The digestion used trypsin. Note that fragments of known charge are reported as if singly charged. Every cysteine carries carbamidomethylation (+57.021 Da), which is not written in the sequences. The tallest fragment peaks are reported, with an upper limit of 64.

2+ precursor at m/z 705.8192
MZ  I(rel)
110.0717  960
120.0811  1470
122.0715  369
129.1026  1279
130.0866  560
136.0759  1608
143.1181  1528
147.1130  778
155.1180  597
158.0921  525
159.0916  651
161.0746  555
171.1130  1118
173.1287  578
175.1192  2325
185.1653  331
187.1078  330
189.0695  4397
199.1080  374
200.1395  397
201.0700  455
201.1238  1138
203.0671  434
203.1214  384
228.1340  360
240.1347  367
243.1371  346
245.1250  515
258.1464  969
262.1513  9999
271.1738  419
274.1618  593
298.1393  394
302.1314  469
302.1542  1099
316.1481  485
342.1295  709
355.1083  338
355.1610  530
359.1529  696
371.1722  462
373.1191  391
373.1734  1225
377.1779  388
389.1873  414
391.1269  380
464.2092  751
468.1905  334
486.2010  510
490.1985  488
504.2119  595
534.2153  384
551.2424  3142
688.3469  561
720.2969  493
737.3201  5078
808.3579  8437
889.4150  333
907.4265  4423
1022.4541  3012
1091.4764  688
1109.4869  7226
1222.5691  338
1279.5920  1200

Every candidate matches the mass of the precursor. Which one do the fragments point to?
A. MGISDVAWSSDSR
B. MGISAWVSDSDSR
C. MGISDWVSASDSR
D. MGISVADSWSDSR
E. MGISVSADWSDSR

A (MGISDVAWSSDSR).

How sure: 0.99
Annotated peaks:
143.1181	int GI-CO
158.0921	y(1)-NH3
159.0916	immonium W
161.0746	a(2)
171.1130	int GI
173.1287	int IS-CO
175.1192	y(1)
189.0695	b(2)
201.1238	int IS
203.0671	int SD
240.1347	int GIS-H2O
245.1250	y(2)-NH3
258.1464	int GIS
262.1513	y(2)
274.1618	a(3)
298.1393	int ISD-H2O
302.1542	b(3)
316.1481	int ISD
371.1722	b(4)-H2O
373.1734	int GISD
377.1779	y(3)
389.1873	b(4)
464.2092	y(4)
486.2010	b(5)-H2O
504.2119	b(5)
534.2153	y(5)-NH3
551.2424	y(5)
720.2969	y(6)-NH3
737.3201	y(6)
808.3579	y(7)
889.4150	y(8)-H2O
907.4265	y(8)
1022.4541	y(9)
1091.4764	y(10)-H2O
1109.4869	y(10)
1222.5691	y(11)
1279.5920	y(12)